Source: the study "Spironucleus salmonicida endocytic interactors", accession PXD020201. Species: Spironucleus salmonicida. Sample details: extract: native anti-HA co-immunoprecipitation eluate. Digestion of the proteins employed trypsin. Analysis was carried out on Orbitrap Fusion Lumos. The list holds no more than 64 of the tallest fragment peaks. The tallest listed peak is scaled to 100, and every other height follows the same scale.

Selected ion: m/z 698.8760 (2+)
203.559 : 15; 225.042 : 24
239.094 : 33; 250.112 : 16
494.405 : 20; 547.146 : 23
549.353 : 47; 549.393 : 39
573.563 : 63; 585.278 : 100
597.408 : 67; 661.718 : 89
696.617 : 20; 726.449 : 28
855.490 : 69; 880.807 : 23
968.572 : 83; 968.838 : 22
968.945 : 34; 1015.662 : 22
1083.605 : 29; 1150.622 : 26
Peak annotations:
597.41  y5
726.45  y6 +E
855.49  y7 +E
968.57  y8 +L
1083.61  y9 +D
Leading candidate: GGQADLEEPVILR (confidence 90%)
Chemical formula: C60H101N17O21; Calculated monoisotopic mass: 1395.7358 Da; Precursor mass error: +1.2 ppm; Intensity explained: 31%; Backbone bonds with an ion: 5 of 12; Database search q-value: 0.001; Taxon: Spironucleus salmonicida; Measured neutral mass: 1395.737 Da; Residues the ladder does not order: G1-A4, P9-R13